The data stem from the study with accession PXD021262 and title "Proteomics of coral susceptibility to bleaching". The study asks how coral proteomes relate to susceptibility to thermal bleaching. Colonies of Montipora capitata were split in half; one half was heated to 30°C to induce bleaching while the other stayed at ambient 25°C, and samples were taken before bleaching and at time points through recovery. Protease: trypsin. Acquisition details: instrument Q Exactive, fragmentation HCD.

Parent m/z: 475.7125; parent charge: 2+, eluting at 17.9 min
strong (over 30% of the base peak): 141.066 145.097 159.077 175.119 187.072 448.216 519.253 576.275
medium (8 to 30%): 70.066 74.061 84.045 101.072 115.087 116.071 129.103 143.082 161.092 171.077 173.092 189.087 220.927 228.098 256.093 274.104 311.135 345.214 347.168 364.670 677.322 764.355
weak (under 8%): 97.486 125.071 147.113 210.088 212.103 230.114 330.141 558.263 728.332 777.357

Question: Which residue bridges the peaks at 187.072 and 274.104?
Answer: With a residue mass of 87.032, serine (S) matches the gap of 87.032.

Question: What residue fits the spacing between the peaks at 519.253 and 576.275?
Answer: The observed gap, 57.022, agrees with the residue mass of glycine (G), 57.021.

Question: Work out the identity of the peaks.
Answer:
74.061  imm(T)
145.097  internal AT-CO
159.077  a2
161.092  internal ST-CO
171.077  internal ST-H2O
173.092  internal AT
175.119  y1
187.072  b2
189.087  internal ST
212.103  internal TGA-H2O
230.114  internal TGA
256.093  b3-H2O
274.104  b3
330.141  y3-NH3
347.168  y3
448.216  y4
519.253  y5
558.263  y6-H2O
576.275  y6
677.322  y7
764.355  y8

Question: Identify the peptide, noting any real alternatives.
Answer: ADSTGATGDR
Confidence: 99%